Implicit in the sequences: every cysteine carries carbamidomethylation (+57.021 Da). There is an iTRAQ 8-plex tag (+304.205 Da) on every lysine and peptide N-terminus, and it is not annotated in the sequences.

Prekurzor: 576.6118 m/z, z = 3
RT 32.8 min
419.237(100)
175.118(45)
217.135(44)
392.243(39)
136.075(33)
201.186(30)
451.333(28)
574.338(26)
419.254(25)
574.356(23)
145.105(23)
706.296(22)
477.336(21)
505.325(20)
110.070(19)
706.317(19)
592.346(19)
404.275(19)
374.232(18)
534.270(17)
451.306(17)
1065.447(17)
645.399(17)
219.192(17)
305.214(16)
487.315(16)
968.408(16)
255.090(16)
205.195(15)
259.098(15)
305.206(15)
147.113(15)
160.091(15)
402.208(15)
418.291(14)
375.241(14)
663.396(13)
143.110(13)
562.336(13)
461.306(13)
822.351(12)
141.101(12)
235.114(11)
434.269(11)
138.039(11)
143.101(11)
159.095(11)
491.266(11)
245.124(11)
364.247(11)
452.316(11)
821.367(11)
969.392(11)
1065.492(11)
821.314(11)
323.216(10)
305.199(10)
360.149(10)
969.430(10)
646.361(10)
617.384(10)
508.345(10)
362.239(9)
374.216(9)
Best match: SISAPFDGDDPFR
Assignment confidence: 0.99
Elemental formula: C70[13C]7H114N19[15N]O25
Monoisotopic mass: 1726.8469 Da
Neutral mass: 1726.814 Da
Order not fixed by the main ion series: F6-D7, G8-D9, P11-F12
Ions assigned: y1 (175.118), y3 (419.237), y4 (534.270), y6 (706.317), y8 (968.408), y9 (1065.447), b1 (392.243), b2 (505.325), b3 (592.346), b4 (663.396), y3-NH3 (402.208), b2-H2O (487.315), b3-H2O (574.356), b4-H2O (645.399), a1 (364.247), a2 (477.336), int PFD (360.149), cleaved tag (305.214)

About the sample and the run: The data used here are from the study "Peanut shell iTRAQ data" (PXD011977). Organism of origin: Arachis hypogaea. Proteins were cut into peptides with trypsin. Tandem mass spectra were obtained on TripleTOF 5600.